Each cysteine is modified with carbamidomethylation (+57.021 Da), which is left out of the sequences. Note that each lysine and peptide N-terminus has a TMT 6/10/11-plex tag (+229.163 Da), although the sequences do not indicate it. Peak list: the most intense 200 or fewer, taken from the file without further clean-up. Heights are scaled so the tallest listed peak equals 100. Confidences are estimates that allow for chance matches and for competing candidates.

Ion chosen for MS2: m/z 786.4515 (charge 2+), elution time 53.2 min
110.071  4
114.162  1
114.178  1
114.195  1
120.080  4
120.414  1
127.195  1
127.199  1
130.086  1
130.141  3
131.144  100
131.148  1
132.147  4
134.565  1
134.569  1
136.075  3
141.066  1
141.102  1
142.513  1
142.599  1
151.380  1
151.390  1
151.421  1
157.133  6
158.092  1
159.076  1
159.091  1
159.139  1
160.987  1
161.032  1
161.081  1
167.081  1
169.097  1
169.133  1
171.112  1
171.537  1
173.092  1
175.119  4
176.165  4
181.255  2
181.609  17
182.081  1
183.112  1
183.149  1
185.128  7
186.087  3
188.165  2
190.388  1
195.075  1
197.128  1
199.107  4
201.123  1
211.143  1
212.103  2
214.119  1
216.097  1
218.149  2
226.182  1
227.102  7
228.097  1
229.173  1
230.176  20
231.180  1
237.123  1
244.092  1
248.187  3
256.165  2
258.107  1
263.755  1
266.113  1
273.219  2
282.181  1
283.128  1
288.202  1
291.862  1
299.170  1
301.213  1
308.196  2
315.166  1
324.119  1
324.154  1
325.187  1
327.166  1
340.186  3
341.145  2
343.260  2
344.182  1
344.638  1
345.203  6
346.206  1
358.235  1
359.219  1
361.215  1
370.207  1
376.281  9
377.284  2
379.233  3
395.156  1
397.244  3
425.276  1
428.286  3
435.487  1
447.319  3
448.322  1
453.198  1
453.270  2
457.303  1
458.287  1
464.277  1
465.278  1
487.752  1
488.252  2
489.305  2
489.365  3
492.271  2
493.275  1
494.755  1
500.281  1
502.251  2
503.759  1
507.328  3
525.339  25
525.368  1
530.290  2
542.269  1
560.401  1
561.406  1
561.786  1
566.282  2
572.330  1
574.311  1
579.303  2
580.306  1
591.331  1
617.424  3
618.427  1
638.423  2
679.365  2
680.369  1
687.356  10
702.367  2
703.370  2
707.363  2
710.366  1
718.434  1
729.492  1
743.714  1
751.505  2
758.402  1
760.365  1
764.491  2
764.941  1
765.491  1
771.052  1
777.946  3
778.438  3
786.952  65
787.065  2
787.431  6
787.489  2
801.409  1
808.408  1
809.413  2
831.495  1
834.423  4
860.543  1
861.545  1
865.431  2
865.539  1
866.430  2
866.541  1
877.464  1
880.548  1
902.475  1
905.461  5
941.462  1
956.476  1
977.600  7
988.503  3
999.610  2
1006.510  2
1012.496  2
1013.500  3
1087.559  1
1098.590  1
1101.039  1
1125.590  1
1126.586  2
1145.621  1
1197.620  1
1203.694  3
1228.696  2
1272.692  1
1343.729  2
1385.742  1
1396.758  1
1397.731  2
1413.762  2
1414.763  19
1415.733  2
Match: DFSQTFGLAK - 90%
Chemical formula: C67[13C]8H116N14[15N]2O20
Monoisotopic mass: 1570.8761 Da
Precursor error: +7.9 ppm
Intensity explained: 29%
Bonds covered: 9 of 9
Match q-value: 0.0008
Source protein: Uncharacterized protein YhcO (yhcO, P64618)
Position in protein: 20-29
Organism: Escherichia coli
Observed mass: 1570.888 Da
Order not shown by the fragments: none
Annotated peaks:
120.080	imm. F
130.141	reporter
131.144	reporter
131.148	reporter
132.147	reporter iso1
345.203	b1
346.206	b1 iso1
376.281	y1
377.284	y1 iso1
447.319	y2
448.322	y2 iso1
464.277	a2
465.278	a2 iso1
492.271	b2
493.275	b2 iso1
560.401	y3
561.406	y3 iso1
579.303	b3
580.306	b3 iso1
617.424	y4
618.427	y4 iso1
679.365	a4
680.369	a4 iso1
707.363	b4
764.491	y5
765.491	y5 iso1
777.946	p-NH3++
808.408	b5
865.539	y6
866.541	y6 iso1
1012.496	b7
1125.590	b8

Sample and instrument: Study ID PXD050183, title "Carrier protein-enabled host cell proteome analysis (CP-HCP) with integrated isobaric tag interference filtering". Taxonomy: Escherichia coli. Recorded for this sample: strain: DH5-alpha; material: cell lysate digest; medium: LB broth. Digestion enzyme: trypsin. Instrument used: Orbitrap Fusion. Fragmentation used: HCD.